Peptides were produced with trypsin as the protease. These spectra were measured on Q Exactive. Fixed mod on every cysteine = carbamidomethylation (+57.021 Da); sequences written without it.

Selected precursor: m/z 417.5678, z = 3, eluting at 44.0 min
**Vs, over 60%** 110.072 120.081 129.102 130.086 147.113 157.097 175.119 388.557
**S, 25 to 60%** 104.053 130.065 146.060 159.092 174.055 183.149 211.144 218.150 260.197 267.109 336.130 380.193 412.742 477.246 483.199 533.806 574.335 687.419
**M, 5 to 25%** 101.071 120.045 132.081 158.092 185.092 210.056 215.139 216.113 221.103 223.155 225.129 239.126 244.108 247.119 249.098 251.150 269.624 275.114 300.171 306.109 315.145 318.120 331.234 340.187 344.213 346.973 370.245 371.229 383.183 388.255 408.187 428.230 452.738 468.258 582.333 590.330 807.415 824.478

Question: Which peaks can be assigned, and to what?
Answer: 147.11 [y1 +K], 260.20 [y2 +L], 388.26 [y3 +Q], 574.34 [y4 +W], 687.42 [y5 +L], 344.21 [y5^2], 824.48 [y6 +H], 412.74 [y6^2], 533.81 [y8^2 +LE], 582.33 [y9^2 +P], 388.56 [y9^3], 185.09 [b2 +SP], 129.10 [y1-H2O], 130.09 [y1-NH3], 370.25 [y3-H2O], 371.23 [y3-NH3], 468.26 [y7-H2O^2], 157.10 [a2], 340.19 [int PLE], 380.19 [int LEH], 428.23 [int LWQ], 477.25 [int PLEH], 590.33 [int PLEHL], 101.07 [imm. Q], 110.07 [imm. H], 159.09 [imm. W]

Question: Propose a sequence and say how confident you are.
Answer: SPLEHLWQLK [0.99]